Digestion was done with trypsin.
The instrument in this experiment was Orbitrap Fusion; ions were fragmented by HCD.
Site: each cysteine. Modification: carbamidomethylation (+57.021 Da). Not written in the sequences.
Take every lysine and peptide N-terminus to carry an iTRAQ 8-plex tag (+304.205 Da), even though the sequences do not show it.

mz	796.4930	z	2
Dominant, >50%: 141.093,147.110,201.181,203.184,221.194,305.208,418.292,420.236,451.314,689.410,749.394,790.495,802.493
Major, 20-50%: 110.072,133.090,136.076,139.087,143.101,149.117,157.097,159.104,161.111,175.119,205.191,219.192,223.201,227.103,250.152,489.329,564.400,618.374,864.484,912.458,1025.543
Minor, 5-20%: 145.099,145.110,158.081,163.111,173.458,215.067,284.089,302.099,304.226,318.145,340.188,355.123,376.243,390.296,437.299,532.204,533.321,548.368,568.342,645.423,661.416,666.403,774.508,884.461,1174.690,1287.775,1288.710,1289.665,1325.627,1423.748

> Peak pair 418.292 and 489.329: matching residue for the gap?
The spacing comes out at 71.037. That corresponds to alanine (A), residue mass 71.037.

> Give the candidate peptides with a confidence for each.
IAEAIPELK
Reliability: almost certain
Alternatives: none found

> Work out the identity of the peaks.
- 451.314: y1 +K
- 564.400: y2 +L
- 790.495: y4 +PE
- 1174.690: y8
- 418.292: b1 +I
- 489.329: b2 +A
- 618.374: b3 +E
- 689.410: b4 +A
- 802.493: b5 +I
- 390.296: a1
- 661.416: a4